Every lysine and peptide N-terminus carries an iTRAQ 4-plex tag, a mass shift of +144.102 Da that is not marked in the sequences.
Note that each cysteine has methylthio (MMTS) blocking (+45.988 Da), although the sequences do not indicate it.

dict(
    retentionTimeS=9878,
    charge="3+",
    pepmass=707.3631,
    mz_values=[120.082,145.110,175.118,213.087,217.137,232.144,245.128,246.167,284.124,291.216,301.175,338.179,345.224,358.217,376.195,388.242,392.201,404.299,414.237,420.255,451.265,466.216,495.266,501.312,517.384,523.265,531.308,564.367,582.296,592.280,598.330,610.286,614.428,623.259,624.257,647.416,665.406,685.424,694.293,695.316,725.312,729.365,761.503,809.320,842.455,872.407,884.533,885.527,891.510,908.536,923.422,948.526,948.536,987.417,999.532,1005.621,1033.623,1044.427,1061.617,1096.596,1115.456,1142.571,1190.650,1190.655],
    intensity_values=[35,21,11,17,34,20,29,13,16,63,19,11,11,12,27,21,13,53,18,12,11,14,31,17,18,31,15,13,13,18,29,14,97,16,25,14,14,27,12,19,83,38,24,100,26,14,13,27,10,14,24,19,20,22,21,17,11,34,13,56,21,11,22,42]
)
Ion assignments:
  291.216 y1 +K
  404.299 y2 +L
  517.384 y3 +L
  614.428 y4 +P
  761.503 y5 +F
  1005.621 y7 +PF
  232.144 b1 +S
  376.195 b3 +SG
  523.265 b4 +F
  610.286 b5 +S
  725.312 b6 +D
  872.407 b7 +F
  987.417 b8 +D
  1044.427 b9 +G
  1115.456 b10 +A
  592.280 b5-H2O
  495.266 a4
  582.296 a5
  120.082 Imm-F
  145.110 tag ion
Peptide call: SSGFSDFDGAPFFPLLK - very high, 99%
Modifications: only the fixed ones
Theoretical neutral mass: 2119.0870 Da
Mass error: -9.2 ppm
Share of listed intensity explained: 41%
Bond coverage: 14 of 16
Taxon: Acidithiobacillus ferrooxidans

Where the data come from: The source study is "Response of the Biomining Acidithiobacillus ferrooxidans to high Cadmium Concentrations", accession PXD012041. Organism(s): Acidithiobacillus ferrooxidans ATCC 53993. The sample: strain: ATCC 53993; material: cells; itraq mix: control (114), adapted to 100 mM CdSO4 (115), 60 min shock in 75 mM CdSO4 (116). The enzyme used for digestion was trypsin. The peptides were measured on TripleTOF 5600.